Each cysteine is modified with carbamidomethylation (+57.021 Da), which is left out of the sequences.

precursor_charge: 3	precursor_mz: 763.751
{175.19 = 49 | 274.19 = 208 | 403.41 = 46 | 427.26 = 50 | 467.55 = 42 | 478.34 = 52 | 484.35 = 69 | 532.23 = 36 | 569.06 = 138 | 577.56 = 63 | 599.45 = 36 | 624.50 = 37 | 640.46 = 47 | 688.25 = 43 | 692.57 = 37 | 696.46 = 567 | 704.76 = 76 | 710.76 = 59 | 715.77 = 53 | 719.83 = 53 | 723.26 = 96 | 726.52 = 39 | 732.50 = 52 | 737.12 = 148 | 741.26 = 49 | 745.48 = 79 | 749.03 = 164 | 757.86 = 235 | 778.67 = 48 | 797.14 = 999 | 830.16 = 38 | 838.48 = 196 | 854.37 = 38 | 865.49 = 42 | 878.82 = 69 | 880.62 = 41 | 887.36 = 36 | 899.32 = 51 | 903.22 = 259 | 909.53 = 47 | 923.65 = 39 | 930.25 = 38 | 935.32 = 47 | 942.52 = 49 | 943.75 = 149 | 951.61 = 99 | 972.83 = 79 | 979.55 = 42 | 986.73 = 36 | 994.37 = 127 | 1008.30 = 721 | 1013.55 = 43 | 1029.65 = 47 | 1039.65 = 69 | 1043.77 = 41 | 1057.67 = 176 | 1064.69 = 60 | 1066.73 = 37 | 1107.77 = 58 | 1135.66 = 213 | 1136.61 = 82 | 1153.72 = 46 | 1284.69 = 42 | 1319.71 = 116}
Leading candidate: ITIRPDPSALAPPARAEEEVR with an M+1 precursor (99%)
Modifications: none | Calculated mass: 2287.2284 Da | Share of listed intensity explained: 62% | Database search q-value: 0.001
Peak assignments: 175.19 (y1); 274.19 (y2); 532.23 (y4); 732.50 (y6); 1153.72 (y10); 577.56 (y10^2); 797.14 (y15^2); 854.37 (y16^2); 903.22 (y17^2); 484.35 (b4); 696.46 (b6); 880.62 (b8); 951.61 (b9); 1064.69 (b10); 1135.66 (b11); 943.75 (b18^2); 1008.30 (b19^2); 1057.67 (b20^2); 942.52 (y8-NH3); 1319.71 (y12-H2O); 757.86 (p-H2O^3); 1136.61 (b11 isotope)

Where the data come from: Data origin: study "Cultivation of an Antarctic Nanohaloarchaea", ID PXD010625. Sample conditions: run type: fraction series; organism: Candidatus Nanohaloarchaeum antarcticus with Halorubrum lacusprofundi (enrichment co-culture); material: cells (whole cell protein extract); extract: SDS-PAGE gel slice, in-gel trypsin digest; fraction: gel slice 95-175 kDa. Protease used: trypsin. Spectra from Orbitrap Fusion Lumos. Fragment tolerance: 0.5 m/z.